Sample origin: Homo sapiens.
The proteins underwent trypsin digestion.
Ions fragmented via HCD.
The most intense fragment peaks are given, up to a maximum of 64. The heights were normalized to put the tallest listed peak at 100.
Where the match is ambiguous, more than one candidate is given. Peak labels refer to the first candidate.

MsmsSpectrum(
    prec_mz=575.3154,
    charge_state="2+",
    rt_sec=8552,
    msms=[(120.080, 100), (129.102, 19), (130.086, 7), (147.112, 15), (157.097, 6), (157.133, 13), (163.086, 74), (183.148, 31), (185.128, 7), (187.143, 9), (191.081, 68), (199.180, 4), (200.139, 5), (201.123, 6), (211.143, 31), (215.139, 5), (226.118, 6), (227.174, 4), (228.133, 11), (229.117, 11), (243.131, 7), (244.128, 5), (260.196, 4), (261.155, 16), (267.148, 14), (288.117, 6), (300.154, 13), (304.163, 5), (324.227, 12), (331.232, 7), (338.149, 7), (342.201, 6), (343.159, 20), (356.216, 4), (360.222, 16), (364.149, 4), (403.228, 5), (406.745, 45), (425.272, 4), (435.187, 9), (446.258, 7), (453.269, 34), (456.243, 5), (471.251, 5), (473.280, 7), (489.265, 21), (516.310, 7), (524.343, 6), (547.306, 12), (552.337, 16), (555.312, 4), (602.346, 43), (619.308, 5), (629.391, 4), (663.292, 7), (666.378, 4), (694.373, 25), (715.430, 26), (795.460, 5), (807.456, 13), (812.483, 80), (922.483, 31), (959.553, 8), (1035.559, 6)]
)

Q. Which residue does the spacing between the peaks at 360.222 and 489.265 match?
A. For a gap of 129.043, the match is glutamate (E), with residue mass 129.043.

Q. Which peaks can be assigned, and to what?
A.
147.11 y1 +K
261.16 y2 +N
360.22 y3 +V
489.27 y4 +E
602.35 y5 +I
715.43 y6 +L
812.48 y7 +P
406.75 y7(2+)
959.55 y8 +F
191.08 b1 +[Carbamyl]-F
338.15 b2 +F
129.10 y1-H2O
130.09 y1-NH3
244.13 y2-NH3
471.25 y4-H2O
795.46 y7-NH3
163.09 a1
183.15 int PL-CO
199.18 int LI-CO
201.12 int EV-CO
211.14 int PL
215.14 int IE-CO
227.17 int LI
229.12 int EV
243.13 int IE
324.23 int PLI
342.20 int IEV
343.16 int EVN
356.22 int LIE
453.27 int PLIE
456.24 int IEVN
552.34 int PLIEV
666.38 int PLIEVN
120.08 immonium F

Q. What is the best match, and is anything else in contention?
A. [Carbamyl]-FFPLIEVNK - 99%

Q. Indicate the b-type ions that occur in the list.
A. b1 and b2.

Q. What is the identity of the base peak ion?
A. Peak m/z 120.080 -> immonium F: the immonium ion of phenylalanine.